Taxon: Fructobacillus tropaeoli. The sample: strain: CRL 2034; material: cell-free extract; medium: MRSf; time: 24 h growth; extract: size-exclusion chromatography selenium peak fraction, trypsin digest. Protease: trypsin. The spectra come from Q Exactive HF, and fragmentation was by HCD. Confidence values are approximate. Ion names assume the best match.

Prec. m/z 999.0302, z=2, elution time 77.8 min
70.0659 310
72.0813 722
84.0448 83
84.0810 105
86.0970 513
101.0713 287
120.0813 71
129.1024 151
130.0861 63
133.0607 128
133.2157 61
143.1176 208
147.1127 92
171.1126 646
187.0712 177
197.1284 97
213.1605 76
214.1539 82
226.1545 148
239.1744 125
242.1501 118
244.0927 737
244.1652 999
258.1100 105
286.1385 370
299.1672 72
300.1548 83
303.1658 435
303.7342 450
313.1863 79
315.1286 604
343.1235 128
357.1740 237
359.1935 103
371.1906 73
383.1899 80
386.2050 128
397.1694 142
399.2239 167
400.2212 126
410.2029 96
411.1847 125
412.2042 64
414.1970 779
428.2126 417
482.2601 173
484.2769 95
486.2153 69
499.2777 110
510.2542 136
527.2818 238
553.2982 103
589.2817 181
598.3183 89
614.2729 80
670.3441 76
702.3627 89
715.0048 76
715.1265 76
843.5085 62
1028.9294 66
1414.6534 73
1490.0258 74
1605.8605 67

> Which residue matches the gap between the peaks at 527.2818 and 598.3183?
The spacing of 71.0365 matches alanine (A), whose residue mass is 71.0371.

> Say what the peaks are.
147.1127 is y1, 244.1652 is y2, 359.1935 is y3, 589.2817 is y5, 702.3627 is y6, 171.1126 is b2, 286.1385 is b3, 414.1970 is b4, 527.2818 is b5, 598.3183 is b6, 129.1024 is y1-H2O, 130.0861 is y1-NH3, 226.1545 is y2-H2O, 397.1694 is b4-NH3, 510.2542 is b5-NH3, 143.1176 is a2, 386.2050 is a4, 187.0712 is internal-AD, 213.1605 is internal-VL, 214.1539 is internal-QI-CO, 242.1501 is internal-QI, 244.0927 is internal-DQ, 258.1100 is internal-ADA, 300.1548 is internal-IAD, 313.1863 is internal-QIA, 315.1286 is internal-ADQ, 357.1740 is internal-DQI, 371.1906 is internal-IADA, 399.2239 is internal-LDAV, 428.2126 is internal-ADQI, 70.0659 is imm. P, 72.0813 is imm. V, 84.0448 is imm. E-H2O, 84.0810 is imm. K-NH3, 86.0970 is imm. L/I, 101.0713 is imm. Q

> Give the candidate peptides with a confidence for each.
VADQIADAILDAVLTEDPK
Conf.: 0.99
Could also be: none

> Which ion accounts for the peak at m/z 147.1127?
The signal at m/z 147.1127 corresponds to y1, namely the last residue (K), charge 1+.

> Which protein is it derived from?
S-adenosylmethionine synthase (metK, A0ABN9YW27), residues 18 to 36.